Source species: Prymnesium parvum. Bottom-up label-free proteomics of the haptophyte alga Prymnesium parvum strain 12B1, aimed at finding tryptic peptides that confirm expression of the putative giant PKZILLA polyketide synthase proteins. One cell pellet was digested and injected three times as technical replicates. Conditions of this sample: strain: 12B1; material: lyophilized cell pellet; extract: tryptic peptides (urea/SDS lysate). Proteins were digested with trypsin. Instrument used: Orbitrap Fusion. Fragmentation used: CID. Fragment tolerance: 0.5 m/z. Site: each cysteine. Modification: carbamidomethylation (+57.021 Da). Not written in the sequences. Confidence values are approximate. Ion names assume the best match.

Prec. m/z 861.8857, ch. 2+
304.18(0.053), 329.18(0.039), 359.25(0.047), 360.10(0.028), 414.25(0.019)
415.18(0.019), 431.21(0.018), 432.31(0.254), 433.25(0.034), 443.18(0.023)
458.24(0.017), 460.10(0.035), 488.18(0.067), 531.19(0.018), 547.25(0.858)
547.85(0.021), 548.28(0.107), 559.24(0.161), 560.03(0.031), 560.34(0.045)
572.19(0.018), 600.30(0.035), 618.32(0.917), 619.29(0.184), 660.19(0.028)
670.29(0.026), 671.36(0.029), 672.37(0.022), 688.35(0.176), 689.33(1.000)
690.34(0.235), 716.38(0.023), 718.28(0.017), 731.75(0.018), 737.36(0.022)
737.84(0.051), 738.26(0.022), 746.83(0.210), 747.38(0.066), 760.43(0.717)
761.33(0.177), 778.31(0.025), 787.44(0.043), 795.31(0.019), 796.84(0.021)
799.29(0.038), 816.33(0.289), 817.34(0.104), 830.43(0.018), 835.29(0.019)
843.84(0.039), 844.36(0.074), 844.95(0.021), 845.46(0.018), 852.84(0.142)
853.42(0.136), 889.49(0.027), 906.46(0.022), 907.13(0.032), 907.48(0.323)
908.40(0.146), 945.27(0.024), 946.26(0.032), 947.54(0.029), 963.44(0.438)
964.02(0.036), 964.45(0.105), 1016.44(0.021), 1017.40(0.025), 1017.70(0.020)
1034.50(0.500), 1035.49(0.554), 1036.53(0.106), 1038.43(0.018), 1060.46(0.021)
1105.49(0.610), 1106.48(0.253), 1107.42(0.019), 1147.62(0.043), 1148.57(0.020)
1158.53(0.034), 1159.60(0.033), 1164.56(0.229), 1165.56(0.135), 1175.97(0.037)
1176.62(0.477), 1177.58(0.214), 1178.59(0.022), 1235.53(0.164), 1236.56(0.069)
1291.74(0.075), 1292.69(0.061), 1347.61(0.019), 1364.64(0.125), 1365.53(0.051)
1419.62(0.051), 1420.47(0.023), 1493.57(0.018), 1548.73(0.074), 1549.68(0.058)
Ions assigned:
y2: 304.18
y3: 432.31
y4: 547.25
y5: 618.32
y6: 689.33
y7: 760.43
y8: 907.48
y9: 1035.49
y10: 1164.56
y11: 1235.53
y12: 1364.64
y13 2+: 746.83
b3: 359.25
b4: 488.18
b5: 559.24
b6: 688.35
b7: 816.33
b8: 963.44
b9: 1034.50
b10: 1105.49
b11: 1176.62
b13: 1419.62
b14: 1548.73
y5-H2O: 600.30
y8-H2O: 889.49
b6-H2O: 670.29
b7-NH3: 799.29
b9-H2O: 1016.44
b11-H2O: 1158.53
prec-H2O 2+: 852.84
y3 13C: 433.25
y5 13C: 619.29
y6 13C: 690.34
y7 13C: 761.33
b7 13C: 817.34
y8 13C: 908.40
y9 13C: 1036.53
b10 13C: 1106.48
y10 13C: 1165.56
b11 13C: 1177.58
y11 13C: 1236.56
y12 13C: 1365.53
b13 13C: 1420.47
b14 13C: 1549.68
Candidate peptides:
1. MVQEAEQFAAADQER (prob. 0.99)
Chemical formula: C71H111N21O27S; Monoisotopic mass: 1721.7679 Da; Share of listed intensity explained: 85%; Backbone bonds with an ion: 13 of 14; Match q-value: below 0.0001; Precursor neutral mass: 1721.757 Da; Stretches of unproven order: M1-V2